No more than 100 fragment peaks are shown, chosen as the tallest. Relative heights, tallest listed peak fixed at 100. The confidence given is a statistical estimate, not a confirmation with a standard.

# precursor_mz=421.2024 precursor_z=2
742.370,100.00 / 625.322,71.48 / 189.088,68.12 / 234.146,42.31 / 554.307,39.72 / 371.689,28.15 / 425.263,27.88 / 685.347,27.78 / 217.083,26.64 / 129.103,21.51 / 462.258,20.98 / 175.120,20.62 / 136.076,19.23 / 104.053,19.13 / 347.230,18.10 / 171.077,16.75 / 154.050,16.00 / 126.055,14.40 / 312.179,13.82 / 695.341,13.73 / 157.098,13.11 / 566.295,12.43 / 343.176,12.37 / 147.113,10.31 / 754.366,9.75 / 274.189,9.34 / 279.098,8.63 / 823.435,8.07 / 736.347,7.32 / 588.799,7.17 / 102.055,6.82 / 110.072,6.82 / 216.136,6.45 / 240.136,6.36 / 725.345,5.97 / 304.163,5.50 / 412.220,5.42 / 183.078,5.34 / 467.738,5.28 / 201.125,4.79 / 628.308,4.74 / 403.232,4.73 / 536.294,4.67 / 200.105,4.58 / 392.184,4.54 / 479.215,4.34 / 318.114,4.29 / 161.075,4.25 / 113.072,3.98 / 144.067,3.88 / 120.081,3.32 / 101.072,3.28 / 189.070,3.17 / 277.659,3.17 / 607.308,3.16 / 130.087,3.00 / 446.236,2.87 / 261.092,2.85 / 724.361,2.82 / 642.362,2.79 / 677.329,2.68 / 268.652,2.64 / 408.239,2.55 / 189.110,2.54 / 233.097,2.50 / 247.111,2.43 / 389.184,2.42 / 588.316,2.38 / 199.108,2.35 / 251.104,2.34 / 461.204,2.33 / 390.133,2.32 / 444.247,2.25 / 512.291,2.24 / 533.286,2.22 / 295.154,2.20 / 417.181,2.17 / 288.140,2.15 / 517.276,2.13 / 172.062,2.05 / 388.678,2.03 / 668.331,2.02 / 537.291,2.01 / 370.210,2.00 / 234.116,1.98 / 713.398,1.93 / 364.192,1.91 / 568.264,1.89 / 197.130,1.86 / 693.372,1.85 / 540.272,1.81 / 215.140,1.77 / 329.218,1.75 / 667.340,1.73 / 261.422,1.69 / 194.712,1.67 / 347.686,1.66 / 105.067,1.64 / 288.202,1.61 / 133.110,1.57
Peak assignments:
m/z 147.113: y1 +K
m/z 234.146: y2 +S
m/z 347.230: y3 +I
m/z 462.258: y4 +D
m/z 625.322: y5 +Y
m/z 754.366: y6 +E
m/z 217.083: b2 +SE
m/z 129.103: y1-H2O
m/z 130.087: y1-NH3
m/z 216.136: y2-H2O
m/z 329.218: y3-H2O
m/z 444.247: y4-H2O
m/z 607.308: y5-H2O
m/z 304.163: y5-H2O++
m/z 736.347: y6-H2O
m/z 189.088: a2
m/z 392.184: YDI internal
m/z 479.215: YDIS internal
m/z 102.055: E immonium
m/z 136.076: Y immonium
Peptide candidates: {"SEYDISK": "almost certain, 99%"}
Explained intensity: 38%
Backbone bonds with an ion: 6 of 6
Organism: Methanococcus maripaludis
Precursor neutral mass: 840.390 Da

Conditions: The study's record names Nitratidesulfovibrio vulgaris str. Hildenborough and Methanococcus maripaludis S2. Experimental condition: material: whole cells; medium: CCMA medium, anaerobic, 37 °C; time: stationary phase. The enzyme used for digestion was trypsin. Precursors were fragmented using HCD; instrument: Orbitrap Exploris 480.